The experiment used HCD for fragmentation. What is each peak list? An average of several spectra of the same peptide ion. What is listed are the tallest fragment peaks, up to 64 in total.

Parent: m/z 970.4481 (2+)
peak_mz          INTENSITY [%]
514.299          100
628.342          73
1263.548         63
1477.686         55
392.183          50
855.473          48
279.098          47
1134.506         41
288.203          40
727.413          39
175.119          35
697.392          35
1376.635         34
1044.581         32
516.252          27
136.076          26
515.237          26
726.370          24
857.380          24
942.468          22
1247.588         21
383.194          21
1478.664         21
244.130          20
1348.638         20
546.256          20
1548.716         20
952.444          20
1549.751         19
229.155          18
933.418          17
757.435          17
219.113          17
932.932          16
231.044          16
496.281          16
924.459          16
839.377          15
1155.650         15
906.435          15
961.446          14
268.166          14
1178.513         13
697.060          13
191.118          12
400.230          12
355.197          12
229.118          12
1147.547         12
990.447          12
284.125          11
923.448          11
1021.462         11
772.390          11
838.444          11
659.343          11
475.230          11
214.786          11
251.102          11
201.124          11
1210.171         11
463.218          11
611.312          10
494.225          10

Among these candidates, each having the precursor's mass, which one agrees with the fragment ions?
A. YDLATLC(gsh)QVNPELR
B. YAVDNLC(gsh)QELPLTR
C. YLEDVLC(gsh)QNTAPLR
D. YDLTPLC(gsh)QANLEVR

YDLATLC(gsh)QVNPELR, option A. A count of matched b and y ions gives 13 for A, 1 for B, 3 for C and 4 for D.

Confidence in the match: 99%
Peaks accounted for:
Imm-Y 136.076
y(1) 175.119
int DL-CO 201.124
int DL 229.118
a(2) 251.102
b(2) 279.098
y(2) 288.203
b(3) 392.183
b(4) 463.218
y(4)-H2O 496.281
y(4) 514.299
b(5)-H2O 546.256
y(5)-NH3 611.312
y(5) 628.342
b(6)-H2O 659.343
y(6) 727.413
y(7)-NH3 838.444
y(7) 855.473
precursor-H2O++ 961.446
y(8) 1263.548
y(9) 1376.635
y(10) 1477.686
y(11) 1548.716